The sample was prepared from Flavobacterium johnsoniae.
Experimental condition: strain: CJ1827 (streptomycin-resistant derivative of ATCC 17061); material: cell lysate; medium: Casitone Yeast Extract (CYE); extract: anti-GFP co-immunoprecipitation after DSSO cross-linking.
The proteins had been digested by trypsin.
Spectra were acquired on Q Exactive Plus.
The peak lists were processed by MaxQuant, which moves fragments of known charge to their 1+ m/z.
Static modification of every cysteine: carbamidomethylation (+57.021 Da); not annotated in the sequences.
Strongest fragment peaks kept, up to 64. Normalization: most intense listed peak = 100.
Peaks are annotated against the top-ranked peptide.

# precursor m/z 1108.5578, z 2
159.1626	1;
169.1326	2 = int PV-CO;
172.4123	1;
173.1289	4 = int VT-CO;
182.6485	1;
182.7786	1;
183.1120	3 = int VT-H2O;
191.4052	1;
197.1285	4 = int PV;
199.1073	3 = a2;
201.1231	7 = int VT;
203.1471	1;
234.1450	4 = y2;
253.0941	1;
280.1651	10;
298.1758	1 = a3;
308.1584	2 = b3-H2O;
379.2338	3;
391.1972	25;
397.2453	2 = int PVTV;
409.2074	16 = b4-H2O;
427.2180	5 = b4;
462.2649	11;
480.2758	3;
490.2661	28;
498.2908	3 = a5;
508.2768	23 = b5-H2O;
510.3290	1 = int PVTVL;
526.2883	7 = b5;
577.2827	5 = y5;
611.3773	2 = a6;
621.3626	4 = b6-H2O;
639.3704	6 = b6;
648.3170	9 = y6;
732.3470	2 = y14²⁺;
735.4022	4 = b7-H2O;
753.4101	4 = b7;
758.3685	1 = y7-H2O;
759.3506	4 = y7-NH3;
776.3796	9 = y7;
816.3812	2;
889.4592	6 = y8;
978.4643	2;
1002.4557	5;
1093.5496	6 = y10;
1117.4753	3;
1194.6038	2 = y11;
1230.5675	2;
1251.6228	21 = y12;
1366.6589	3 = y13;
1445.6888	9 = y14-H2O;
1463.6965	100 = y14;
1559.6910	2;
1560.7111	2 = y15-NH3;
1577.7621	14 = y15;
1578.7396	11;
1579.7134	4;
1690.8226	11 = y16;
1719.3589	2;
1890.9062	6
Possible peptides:
#1 EPVTVLNPDGTGFIQADDLSK (prob. 99%)
Modifications: none; Precursor error: +0.1 ppm; Explained intensity: 71%; Cleavages seen: 13 of 20; Organism: Flavobacterium johnsoniae; Measured neutral mass: 2215.101 Da; Order not fixed by the main ion series: E1-T4, G12-F13, D17-L19, S20-K21